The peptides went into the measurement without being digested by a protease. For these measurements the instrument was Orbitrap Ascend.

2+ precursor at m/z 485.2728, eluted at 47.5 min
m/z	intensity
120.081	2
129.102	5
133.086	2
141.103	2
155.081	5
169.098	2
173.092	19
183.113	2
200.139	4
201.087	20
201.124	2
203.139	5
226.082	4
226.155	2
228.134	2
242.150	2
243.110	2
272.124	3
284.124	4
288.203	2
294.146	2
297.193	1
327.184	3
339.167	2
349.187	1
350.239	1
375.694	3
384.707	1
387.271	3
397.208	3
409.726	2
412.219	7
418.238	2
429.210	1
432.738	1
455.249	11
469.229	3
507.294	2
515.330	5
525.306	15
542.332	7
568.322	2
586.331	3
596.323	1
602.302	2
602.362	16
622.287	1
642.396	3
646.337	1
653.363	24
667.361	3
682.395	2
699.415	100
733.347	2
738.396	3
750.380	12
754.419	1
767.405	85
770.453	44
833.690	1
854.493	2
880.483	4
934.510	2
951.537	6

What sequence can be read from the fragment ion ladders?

The precursor m/z of 485.2728 at charge 2+ translates to a neutral mass of 968.531 Da.

Starting from a proton (1.007), the b series reads from the N-terminus:
b2 226.155: +225.148 = a gap that could be K + P
b3 297.193: +71.038 = A
b4 412.219: +115.026 = D
b5 525.306: +113.087 = L/I
b6 653.363: +128.057 = Q
b7 767.405: +114.042 = N
b8 880.483: +113.078 = L/I
Difference between MH+ less water and the last b ion: 71.04 = A

Reading, N- to C-terminus: [225.148 Da]ADLQNLA (unresolved stretches are given as masses). Any L could be I.

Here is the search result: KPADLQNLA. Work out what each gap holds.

The gap of 225.148 is KP, calculated 225.148.
Calculated mass 968.529 Da; observed 968.531 Da.

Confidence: almost certain, 99%
Ions assigned:
767.41: b7
653.36: b6
525.31: b5
750.38: b7-NH3
412.22: b4
203.14: y2
880.48: b8
284.12: PAD internal
375.69: b7-NH3^2+
327.18: b6^2+
397.21: PADL internal
226.16: b2
507.29: b5-H2O
297.19: b3